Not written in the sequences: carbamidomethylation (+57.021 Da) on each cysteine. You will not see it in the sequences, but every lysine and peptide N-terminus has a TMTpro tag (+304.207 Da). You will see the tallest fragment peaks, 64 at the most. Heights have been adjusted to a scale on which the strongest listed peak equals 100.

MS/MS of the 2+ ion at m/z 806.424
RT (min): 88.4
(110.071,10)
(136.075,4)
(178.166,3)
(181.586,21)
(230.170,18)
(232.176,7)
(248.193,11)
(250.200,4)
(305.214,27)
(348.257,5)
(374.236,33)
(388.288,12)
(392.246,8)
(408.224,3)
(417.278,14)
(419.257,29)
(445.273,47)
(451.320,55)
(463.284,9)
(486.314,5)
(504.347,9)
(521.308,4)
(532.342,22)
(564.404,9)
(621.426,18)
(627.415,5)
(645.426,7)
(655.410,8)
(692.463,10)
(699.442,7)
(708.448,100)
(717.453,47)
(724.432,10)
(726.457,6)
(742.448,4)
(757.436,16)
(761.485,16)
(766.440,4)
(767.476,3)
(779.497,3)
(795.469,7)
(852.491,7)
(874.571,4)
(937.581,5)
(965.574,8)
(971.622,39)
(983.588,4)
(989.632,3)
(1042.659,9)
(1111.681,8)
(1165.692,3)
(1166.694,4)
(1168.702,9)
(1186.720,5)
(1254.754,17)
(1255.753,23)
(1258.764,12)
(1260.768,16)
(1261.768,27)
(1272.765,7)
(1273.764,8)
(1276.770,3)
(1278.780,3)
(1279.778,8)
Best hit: S[+79.9663]APIS[+79.9663]AGIK 99%
Modified residues: phosphorylation on S1 and phosphorylation on S5
Monoisotopic mass: 1610.8331 Da
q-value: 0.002
From protein: Histone H3 (PF3D7_0610400, C6KSV0)
Position in protein: 29-37
Taxon: Plasmodium falciparum
Order not fixed by the main ion series: S1-S5
Marked peaks: {"intact tag": 305.214, "b2-H3PO4": 445.273, "y1": 451.320, "y7-H3PO4 2+": 486.314, "y2": 564.404, "y3": 621.426, "b4-H3PO4": 655.410, "y4": 692.463, "precursor-H3PO4 2+": 757.436, "y5-H3PO4": 761.485, "y6-H3PO4": 874.571, "y7-H3PO4": 971.622, "y8-H3PO4": 1042.659}

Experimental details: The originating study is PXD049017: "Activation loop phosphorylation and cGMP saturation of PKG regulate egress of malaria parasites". organism=Plasmodium falciparum 3D7. Recorded for this sample: strain: 3D7; material: schizonts; treatment: compound 2 for 2 h then washout for 15 min; extract: phosphopeptides (SMOAC TiO2 and Fe-NTA), high pH reversed-phase fraction; tmt mix: PKG-GFP control, pkg T695A and pkg T695E lines (rapamycin treated), 3 biological x 2 technical replicates; fraction: 4. Proteins were digested with trypsin. Mass spectrometer: Orbitrap Eclipse. Fragmentation method: HCD.